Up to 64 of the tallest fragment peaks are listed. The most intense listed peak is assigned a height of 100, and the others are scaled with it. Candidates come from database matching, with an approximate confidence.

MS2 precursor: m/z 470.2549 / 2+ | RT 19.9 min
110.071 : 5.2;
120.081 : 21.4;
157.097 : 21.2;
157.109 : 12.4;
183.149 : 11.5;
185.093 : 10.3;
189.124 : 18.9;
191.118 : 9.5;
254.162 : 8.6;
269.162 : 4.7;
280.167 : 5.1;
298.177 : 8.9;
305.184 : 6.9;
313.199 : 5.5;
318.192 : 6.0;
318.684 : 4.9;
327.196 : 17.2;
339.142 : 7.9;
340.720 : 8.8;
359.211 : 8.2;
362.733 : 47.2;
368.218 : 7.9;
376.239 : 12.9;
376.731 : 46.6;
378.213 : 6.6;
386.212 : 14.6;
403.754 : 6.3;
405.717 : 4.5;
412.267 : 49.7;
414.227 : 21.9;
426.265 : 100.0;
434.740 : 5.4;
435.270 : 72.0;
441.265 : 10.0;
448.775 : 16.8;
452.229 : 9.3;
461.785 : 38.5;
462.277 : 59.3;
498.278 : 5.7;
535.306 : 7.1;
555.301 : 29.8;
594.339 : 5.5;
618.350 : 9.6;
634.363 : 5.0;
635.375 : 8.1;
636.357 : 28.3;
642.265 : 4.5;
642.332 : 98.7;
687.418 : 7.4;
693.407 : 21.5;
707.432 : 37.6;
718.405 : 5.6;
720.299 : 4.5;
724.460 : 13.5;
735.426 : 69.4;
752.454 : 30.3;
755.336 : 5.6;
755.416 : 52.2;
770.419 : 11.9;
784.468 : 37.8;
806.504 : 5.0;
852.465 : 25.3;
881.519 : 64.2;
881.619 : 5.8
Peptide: SPISGHRSV (0.99)
Modifications: none
Formula: C39H66N14O13
Monoisotopic mass: 938.4934 Da
Intensity explained: 20%
Taxon: Homo sapiens
Order not shown by the fragments: H6-V9
Marked peaks:
| m/z | ion |
|---|---|
| 498.278 | y4 |
| 555.301 | y5 |
| 642.332 | y6 |
| 755.416 | y7 |
| 378.213 | y7^2 |
| 852.465 | y8 |
| 185.093 | b2 |
| 298.177 | b3 |
| 280.167 | b3-H2O |
| 157.097 | a2 |
| 110.071 | immonium H |

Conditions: Sample source (organism): Homo sapiens. The sample: material: primary tumor tissue (colon); clinical group: colorectal adenocarcinoma; extract: HLA class I peptides (W6/32 immunoprecipitation). The peptides went into the measurement without being digested by a protease. Spectra were acquired on Orbitrap Ascend.